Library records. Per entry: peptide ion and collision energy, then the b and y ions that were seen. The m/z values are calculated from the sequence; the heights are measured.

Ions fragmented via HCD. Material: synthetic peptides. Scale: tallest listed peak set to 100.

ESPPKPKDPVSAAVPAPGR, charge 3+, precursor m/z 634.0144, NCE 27
> 175.119 Th, 1 = y1
> 217.082 Th, 4 = b2
> 249.145 Th, 14 = y5^2
> 298.679 Th, 2 = y6^2
> 314.135 Th, 1 = b3
> 329.193 Th, 4 = y3
> 400.230 Th, 1 = y4
> 440.232 Th, 1 = b8^2
> 497.283 Th, 100 = y5
> 511.293 Th, 2 = y11^2
> 538.293 Th, 1 = b10^2
> 596.352 Th, 11 = y6
> 617.327 Th, 2 = b12^2
> 652.846 Th, 6 = b13^2
> 667.389 Th, 11 = y7
> 681.380 Th, 2 = y14^2
> 702.380 Th, 11 = b14^2
> 738.426 Th, 5 = y8
> 745.428 Th, 1 = y15^2
> 793.954 Th, 3 = y16^2
> 825.458 Th, 14 = y9
> 842.481 Th, 4 = y17^2
> 879.457 Th, 2 = b8
> 1021.579 Th, 1 = y11
> 1075.578 Th, 1 = b10
> 1304.684 Th, 1 = b13
> 1403.753 Th, 2 = b14

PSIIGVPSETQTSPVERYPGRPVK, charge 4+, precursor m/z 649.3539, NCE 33
> 147.113 Th, 4 = y1
> 185.092 Th, 33 = b2
> 246.181 Th, 1 = y2
> 298.176 Th, 24 = b3
> 327.208 Th, 2 = y6^2
> 343.234 Th, 3 = y3
> 411.260 Th, 13 = b4
> 433.251 Th, 8 = y11^3
> 468.282 Th, 23 = b5
> 486.791 Th, 4 = y8^2
> 551.312 Th, 3 = y9^2
> 567.350 Th, 54 = b6
> 572.313 Th, 5 = y15^3
> 600.846 Th, 2 = y10^2
> 649.372 Th, 80 = y11^2
> 653.409 Th, 5 = y6
> 664.403 Th, 1 = b7
> 676.688 Th, 45 = y18^3
> 692.888 Th, 50 = y12^2
> 743.412 Th, 100 = y13^2
> 751.435 Th, 2 = b8
> 807.442 Th, 47 = y14^2
> 857.965 Th, 43 = y15^2
> 880.477 Th, 4 = b9
> 922.487 Th, 16 = y16^2
> 966.003 Th, 20 = y17^2
> 971.499 Th, 3 = b18^2
> 1014.529 Th, 14 = y18^2
> 1092.574 Th, 2 = y20^2
> 1126.587 Th, 2 = b21^2

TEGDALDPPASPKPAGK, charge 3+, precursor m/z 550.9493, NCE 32
> 147.113 Th, 12 = y1
> 204.134 Th, 3 = y2
> 231.098 Th, 23 = b2
> 288.119 Th, 4 = b3
> 372.224 Th, 9 = y4
> 403.146 Th, 4 = b4
> 426.751 Th, 10 = y9^2
> 474.183 Th, 3 = b5
> 475.277 Th, 100 = y10^2
> 532.790 Th, 6 = y11^2
> 587.267 Th, 6 = b6
> 597.372 Th, 7 = y6
> 624.851 Th, 3 = y13^2
> 684.404 Th, 4 = y7
> 702.294 Th, 3 = b7
> 710.875 Th, 6 = y15^2
> 755.441 Th, 5 = y8
> 852.494 Th, 16 = y9
> 949.547 Th, 31 = y10
> 1064.573 Th, 4 = y11

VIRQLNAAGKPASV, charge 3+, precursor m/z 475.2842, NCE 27
> 118.086 Th, 12 = y1
> 205.118 Th, 10 = y2
> 213.160 Th, 10 = b2
> 249.163 Th, 5 = b4^2
> 276.155 Th, 1 = y3
> 279.666 Th, 1 = y6^2
> 305.705 Th, 5 = b5^2
> 315.184 Th, 6 = y7^2
> 350.703 Th, 4 = y8^2
> 362.727 Th, 34 = b6^2
> 369.261 Th, 6 = b3
> 373.208 Th, 65 = y4
> 398.245 Th, 33 = b7^2
> 407.725 Th, 1 = y9^2
> 433.764 Th, 2 = b8^2
> 497.319 Th, 16 = b4
> 501.303 Th, 6 = y5
> 558.325 Th, 100 = y6
> 574.849 Th, 1 = b11^2
> 606.346 Th, 49 = y12^2
> 610.404 Th, 27 = b5
> 629.362 Th, 58 = y7
> 653.883 Th, 5 = b13^2
> 662.888 Th, 23 = y13^2
> 700.399 Th, 29 = y8
> 724.446 Th, 26 = b6
> 795.484 Th, 17 = b7
> 814.442 Th, 8 = y9
> 866.521 Th, 3 = b8
> 923.542 Th, 3 = b9
> 1051.637 Th, 1 = b10

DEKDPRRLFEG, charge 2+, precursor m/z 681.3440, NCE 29
> 373.172 Th, 1 = b3
> 437.748 Th, 100 = y7^2
> 449.230 Th, 1 = b7^2
> 488.199 Th, 13 = b4
> 495.262 Th, 2 = y8^2
> 505.773 Th, 1 = b8^2
> 559.309 Th, 9 = y9^2
> 579.307 Th, 1 = b9^2
> 623.831 Th, 26 = y10^2
> 643.828 Th, 6 = b10^2
> 874.489 Th, 13 = y7

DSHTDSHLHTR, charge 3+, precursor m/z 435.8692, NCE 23
> 175.119 Th, 9 = y1
> 203.066 Th, 16 = b2
> 207.116 Th, 10 = y3^2
> 263.658 Th, 18 = y4^2
> 276.167 Th, 9 = y2
> 332.188 Th, 17 = y5^2
> 340.125 Th, 10 = b3
> 375.704 Th, 100 = y6^2
> 390.649 Th, 35 = b7^2
> 413.226 Th, 73 = y3
> 447.191 Th, 15 = b8^2
> 483.741 Th, 85 = y8^2
> 526.310 Th, 48 = y4
> 552.271 Th, 52 = y9^2
> 556.200 Th, 40 = b5
> 780.291 Th, 9 = b7

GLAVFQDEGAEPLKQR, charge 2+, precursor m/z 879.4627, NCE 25
> 171.113 Th, 16 = b2
> 175.119 Th, 17 = y1
> 242.150 Th, 84 = b3
> 303.178 Th, 24 = y2
> 341.218 Th, 46 = b4
> 431.272 Th, 19 = y3
> 488.287 Th, 18 = b5
> 514.280 Th, 3 = y9^2
> 544.357 Th, 4 = y4
> 571.794 Th, 2 = y10^2
> 616.345 Th, 10 = b6
> 635.823 Th, 24 = y11^2
> 641.409 Th, 89 = y5
> 709.357 Th, 100 = y12^2
> 731.372 Th, 20 = b7
> 758.891 Th, 61 = y13^2
> 770.452 Th, 27 = y6
> 794.410 Th, 57 = y14^2
> 841.489 Th, 13 = y7
> 850.952 Th, 5 = y15^2
> 860.415 Th, 14 = b8
> 898.510 Th, 57 = y8
> 917.436 Th, 3 = b9
> 988.473 Th, 6 = b10
> 1027.553 Th, 46 = y9
> 1117.516 Th, 19 = b11
> 1142.580 Th, 55 = y10
> 1270.639 Th, 40 = y11
> 1327.653 Th, 4 = b13
> 1417.707 Th, 50 = y12
> 1455.748 Th, 2 = b14
> 1516.775 Th, 4 = y13
> 1583.806 Th, 5 = b15

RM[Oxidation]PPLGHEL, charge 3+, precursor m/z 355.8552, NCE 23
> 132.102 Th, 4 = y1
> 152.576 Th, 5 = b2^2
> 201.102 Th, 3 = b3^2
> 249.628 Th, 6 = b4^2
> 261.145 Th, 1 = y2
> 304.144 Th, 100 = b2
> 333.184 Th, 3 = y6^2
> 381.711 Th, 10 = y7^2
> 398.203 Th, 7 = y3
> 401.197 Th, 7 = b3
> 403.211 Th, 2 = b7^2
> 455.225 Th, 38 = y4
> 455.229 Th, 38 = y8^2
> 467.732 Th, 3 = b8^2
> 568.309 Th, 24 = y5
> 611.333 Th, 1 = b5
> 665.362 Th, 24 = y6
> 668.355 Th, 3 = b6
> 762.414 Th, 4 = y7

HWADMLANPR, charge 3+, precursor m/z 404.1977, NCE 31
> 136.589 Th, 1 = y2^2
> 175.119 Th, 16 = y1
> 229.130 Th, 1 = y4^2
> 272.172 Th, 28 = y2
> 324.146 Th, 27 = b2
> 386.215 Th, 26 = y3
> 395.183 Th, 4 = b3
> 457.252 Th, 100 = y4
> 510.210 Th, 56 = b4
> 570.336 Th, 20 = y5
> 641.250 Th, 29 = b5
> 701.376 Th, 1 = y6
> 754.334 Th, 6 = b6